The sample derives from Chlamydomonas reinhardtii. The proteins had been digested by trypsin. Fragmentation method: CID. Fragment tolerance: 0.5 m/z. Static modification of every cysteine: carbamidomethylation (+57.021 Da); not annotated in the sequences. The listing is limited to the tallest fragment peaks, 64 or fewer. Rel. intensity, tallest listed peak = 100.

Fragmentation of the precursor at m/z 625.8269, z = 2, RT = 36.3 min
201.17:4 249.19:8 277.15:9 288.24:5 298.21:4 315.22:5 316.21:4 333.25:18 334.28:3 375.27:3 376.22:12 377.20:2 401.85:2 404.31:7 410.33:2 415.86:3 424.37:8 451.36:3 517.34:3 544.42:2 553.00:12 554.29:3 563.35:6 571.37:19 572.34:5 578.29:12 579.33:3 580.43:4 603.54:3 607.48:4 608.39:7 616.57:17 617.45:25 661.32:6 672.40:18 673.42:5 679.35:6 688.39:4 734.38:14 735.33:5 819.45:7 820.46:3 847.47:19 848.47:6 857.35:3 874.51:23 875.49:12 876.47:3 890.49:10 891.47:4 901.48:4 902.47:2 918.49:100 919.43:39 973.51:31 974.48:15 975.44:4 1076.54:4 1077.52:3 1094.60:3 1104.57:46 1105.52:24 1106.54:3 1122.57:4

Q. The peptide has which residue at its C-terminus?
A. Residue: lysine (K).

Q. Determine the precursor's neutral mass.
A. First m/z − 1.00728, then × 2: 1249.639 Da.

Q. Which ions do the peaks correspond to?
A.
- 333.25: y2 +WK
- 404.31: y3 +A
- 517.34: y4 +L
- 688.39: y6 +GN
- 1094.60: y9 +CFV
- 563.35: b4
- 734.38: b6 +GN
- 847.47: b7 +L
- 424.37: b7²⁺
- 918.49: b8 +A
- 1104.57: b9 +W
- 553.00: b9²⁺
- 315.22: y2-H2O
- 901.48: b8-NH3
- 819.45: a7
- 890.49: a8
- 735.33: b6 isotope
- 848.47: b7 isotope
- 902.47: b8-NH3 isotope
- 919.43: b8 isotope
- 1105.52: b9 isotope

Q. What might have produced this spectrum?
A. RCFVGNLAWK, 0.99